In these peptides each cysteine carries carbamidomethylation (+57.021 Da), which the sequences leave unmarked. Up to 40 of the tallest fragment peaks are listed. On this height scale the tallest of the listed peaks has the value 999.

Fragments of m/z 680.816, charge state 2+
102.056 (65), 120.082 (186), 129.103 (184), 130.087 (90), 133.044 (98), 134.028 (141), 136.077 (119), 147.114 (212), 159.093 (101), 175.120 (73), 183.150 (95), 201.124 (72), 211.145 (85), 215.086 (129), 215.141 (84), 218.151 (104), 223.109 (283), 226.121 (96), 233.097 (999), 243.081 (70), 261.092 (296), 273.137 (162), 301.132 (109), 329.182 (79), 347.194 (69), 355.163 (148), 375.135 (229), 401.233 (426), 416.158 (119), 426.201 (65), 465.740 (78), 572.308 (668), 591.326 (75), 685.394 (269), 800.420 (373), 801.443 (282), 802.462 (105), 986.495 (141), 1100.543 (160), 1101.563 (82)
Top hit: CVN[+0.9840]WDLPQEAK
How sure: highly likely
Mods: deamidation on N3
Elemental formula: C59H89N15O20S
Theoretical neutral mass: 1359.6129 Da
Matched intensity: 41%
Species: Homo sapiens
Interpreted peaks: immonium E at 102.056 | y1-H2O at 129.103 | y1-NH3 at 130.087 | a1 at 133.044 | y1 at 147.114 | immonium W at 159.093 | y2-NH3 at 201.124 | y2 at 218.151 | y3-H2O at 329.182 | y3 at 347.194 | int. PQE at 355.163 | b3 at 375.135 | int. PQEA at 426.201 | y5 at 572.308 | y6 at 685.394 | y7 at 800.420 | y8 at 986.495

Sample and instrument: The sample under study is from Homo sapiens. Conditions of this sample: method: Q Exactive, LC-MS/MS. Peptides were produced with trypsin as the protease. Fragmentation mode: HCD.